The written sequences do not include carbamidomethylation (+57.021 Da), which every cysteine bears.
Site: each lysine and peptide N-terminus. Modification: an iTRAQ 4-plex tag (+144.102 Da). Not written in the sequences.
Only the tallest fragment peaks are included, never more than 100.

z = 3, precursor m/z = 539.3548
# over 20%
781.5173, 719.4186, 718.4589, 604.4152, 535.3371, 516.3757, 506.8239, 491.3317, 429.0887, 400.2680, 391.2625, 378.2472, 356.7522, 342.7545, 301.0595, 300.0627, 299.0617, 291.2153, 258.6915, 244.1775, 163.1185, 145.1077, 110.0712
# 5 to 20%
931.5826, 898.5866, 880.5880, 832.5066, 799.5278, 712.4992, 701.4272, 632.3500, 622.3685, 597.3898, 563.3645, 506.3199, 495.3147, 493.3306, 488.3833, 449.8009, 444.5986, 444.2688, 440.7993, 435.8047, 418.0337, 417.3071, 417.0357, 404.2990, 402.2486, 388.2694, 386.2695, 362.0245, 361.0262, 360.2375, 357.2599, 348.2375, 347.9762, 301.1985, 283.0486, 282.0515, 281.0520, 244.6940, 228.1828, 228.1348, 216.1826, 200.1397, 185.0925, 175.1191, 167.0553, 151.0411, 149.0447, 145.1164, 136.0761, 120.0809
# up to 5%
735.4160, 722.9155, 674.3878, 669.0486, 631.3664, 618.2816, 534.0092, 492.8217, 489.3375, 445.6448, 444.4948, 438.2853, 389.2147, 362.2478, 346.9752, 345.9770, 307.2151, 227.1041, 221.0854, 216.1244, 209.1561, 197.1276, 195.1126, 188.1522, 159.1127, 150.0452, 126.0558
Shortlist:
- KVPVSVNLLSK (secure, 99%)
Mods: only the fixed ones | Molecular formula: C66[13C]9H134N17[15N]3O18 | Precursor error: +1.7 ppm | Bond coverage: 10 of 10 | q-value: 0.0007 | Protein's organism: Homo sapiens | Neutral mass: 1615.043 Da
Interpreted peaks:
tag ion: 145.1077
int VP: 197.1276
int NL-CO: 200.1397
b1²⁺: 209.1561
int NL: 228.1348
b2²⁺: 258.6915
y1: 291.2153
b3²⁺: 307.2151
b4-NH3²⁺: 348.2375
b4²⁺: 356.7522
b4²⁺ 13C: 357.2599
y2-H2O: 360.2375
y2: 378.2472
b5-H2O²⁺: 391.2625
b5²⁺: 400.2680
b1: 417.3071
b6-H2O²⁺: 440.7993
y7-NH3²⁺: 444.2688
b6²⁺: 449.8009
a2: 488.3833
y3: 491.3317
b7²⁺: 506.8239
b2: 516.3757
b8²⁺: 563.3645
y4: 604.4152
y5-NH3: 701.4272
b4: 712.4992
y5: 718.4589
b5-H2O: 781.5173
b5: 799.5278
b6-H2O: 880.5880

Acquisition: The sample comes from Homo sapiens. iTRAQ 4-plex labelled peptides from HCT116 clones, SCX fractionation, reversed-phase LC-MS/MS on LTQ Orbitrap Velos with HCD (and CID) fragmentation. Enzymatic digestion was performed using trypsin. Data were collected on LTQ Orbitrap Velos.